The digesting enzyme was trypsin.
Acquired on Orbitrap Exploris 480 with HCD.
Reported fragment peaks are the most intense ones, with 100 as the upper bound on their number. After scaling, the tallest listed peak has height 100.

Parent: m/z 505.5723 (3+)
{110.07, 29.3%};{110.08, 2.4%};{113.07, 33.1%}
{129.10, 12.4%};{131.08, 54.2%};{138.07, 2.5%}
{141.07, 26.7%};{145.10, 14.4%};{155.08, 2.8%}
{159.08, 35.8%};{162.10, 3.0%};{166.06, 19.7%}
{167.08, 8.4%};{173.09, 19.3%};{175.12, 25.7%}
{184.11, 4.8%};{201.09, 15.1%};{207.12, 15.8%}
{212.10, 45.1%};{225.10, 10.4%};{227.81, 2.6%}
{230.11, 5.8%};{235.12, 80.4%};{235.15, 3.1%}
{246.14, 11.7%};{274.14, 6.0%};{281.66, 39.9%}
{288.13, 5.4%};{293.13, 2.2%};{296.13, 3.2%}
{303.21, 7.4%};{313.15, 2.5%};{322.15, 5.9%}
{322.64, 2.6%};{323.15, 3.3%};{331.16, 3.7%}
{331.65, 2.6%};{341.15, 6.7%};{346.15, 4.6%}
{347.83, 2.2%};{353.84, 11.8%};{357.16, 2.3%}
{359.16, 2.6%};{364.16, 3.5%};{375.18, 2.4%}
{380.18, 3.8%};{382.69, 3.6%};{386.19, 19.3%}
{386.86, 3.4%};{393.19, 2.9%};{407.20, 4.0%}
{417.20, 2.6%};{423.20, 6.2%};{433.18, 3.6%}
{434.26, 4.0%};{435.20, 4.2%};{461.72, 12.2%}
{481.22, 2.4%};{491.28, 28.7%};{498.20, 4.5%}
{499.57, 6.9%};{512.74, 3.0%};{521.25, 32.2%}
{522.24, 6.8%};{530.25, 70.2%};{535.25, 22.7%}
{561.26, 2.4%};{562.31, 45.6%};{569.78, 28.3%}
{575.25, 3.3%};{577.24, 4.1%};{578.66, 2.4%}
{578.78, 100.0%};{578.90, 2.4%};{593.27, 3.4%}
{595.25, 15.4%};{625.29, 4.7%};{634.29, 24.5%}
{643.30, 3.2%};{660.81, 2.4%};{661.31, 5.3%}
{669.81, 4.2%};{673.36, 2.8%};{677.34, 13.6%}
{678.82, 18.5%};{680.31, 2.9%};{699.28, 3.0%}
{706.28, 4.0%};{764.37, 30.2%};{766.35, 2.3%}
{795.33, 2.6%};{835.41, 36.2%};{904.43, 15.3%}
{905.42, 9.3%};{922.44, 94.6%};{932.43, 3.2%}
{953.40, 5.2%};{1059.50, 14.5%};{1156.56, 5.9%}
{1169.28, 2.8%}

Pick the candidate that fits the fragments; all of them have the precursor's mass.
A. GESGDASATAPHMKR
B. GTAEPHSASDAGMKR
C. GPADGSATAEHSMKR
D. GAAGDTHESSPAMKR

Candidate B. Count the b and y ions that match: 3 for A, 24 for B, 5 for C and 3 for D.

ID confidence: 0.99
Fragment assignments:
578.78 → y11++
922.44 → y9+
235.12 → PH internal
530.25 → y10++
131.08 → a2+
562.31 → y5+
212.10 → b3-H2O+
281.66 → y5++
835.41 → y8+
159.08 → b2+
521.25 → y10-H2O++
764.37 → y7+
110.07 → imm H
491.28 → y4+
569.78 → y11-H2O++
141.07 → b2-H2O+
175.12 → y1+
634.29 → y12-H2O++
173.09 → TA internal
678.82 → y13++
207.12 → PH-CO internal
595.25 → PHSASD internal
904.43 → y9-H2O+
201.09 → AE internal
1059.50 → y10+
145.10 → TA-CO internal
677.34 → y6+
461.72 → y9++
246.14 → y4++
225.10 → HS internal
905.42 → y9-NH3+
303.21 → y2+
499.57 → precursor-H2O+++
341.15 → b4-H2O+
1156.56 → y11+
322.15 → PHS internal
230.11 → b3+
288.13 → b6-H2O++
953.40 → b10+
346.15 → EPH-H2O internal
669.81 → y13-H2O++
435.20 → AEPH internal
434.26 → y3+
331.16 → a4+
382.69 → y7++
364.16 → EPH internal
593.27 → b6+
575.25 → b6-H2O+
643.30 → y12++
393.19 → PHSA internal
155.08 → TA-H2O internal
359.16 → b4+
331.65 → b7-H2O++